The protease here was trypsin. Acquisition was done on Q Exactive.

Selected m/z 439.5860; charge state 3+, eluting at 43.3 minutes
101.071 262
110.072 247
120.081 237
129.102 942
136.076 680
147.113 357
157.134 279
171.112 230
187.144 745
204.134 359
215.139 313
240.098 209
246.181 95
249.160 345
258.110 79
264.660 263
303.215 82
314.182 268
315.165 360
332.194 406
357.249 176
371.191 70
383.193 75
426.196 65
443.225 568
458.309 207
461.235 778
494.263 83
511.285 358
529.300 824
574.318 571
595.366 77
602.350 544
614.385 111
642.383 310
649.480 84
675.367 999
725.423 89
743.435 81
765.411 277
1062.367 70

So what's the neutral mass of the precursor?
Taking the proton mass 1.00728 off the m/z and then multiplying by 3 gives 1315.736 Da.

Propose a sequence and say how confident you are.
* KLAESITIEQGK (secure)

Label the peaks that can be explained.
147.113 (y1+); 204.134 (y2+); 332.194 (y3+); 461.235 (y4+); 574.318 (y5+); 675.367 (y6+); 529.300 (b5+); 642.383 (b6+); 743.435 (b7+); 129.102 (y1-H2O+); 314.182 (y3-H2O+); 315.165 (y3-NH3+); 443.225 (y4-H2O+); 511.285 (b5-H2O+); 725.423 (b7-H2O+); 614.385 (a6+); 187.144 (IT-CO internal); 215.139 (IT internal); 240.098 (EQ-H2O internal); 258.110 (EQ internal); 371.191 (IEQ internal); 101.071 (imm. Q)

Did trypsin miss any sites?
1 skipped, after K1.

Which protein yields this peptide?
Probable methylmalonate-semialdehyde/malonate-semialdehyde dehydrogenase [acylating], mitochondrial (alh-8, P52713), residues 108 to 119.

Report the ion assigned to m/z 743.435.
The annotation at m/z 743.435 is b7+, which stands for the first 7 residues (KLAESIT), charge 1+.

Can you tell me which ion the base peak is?
The signal at m/z 675.367 is annotated y6+: the last 6 residues (TIEQGK), charge 1+.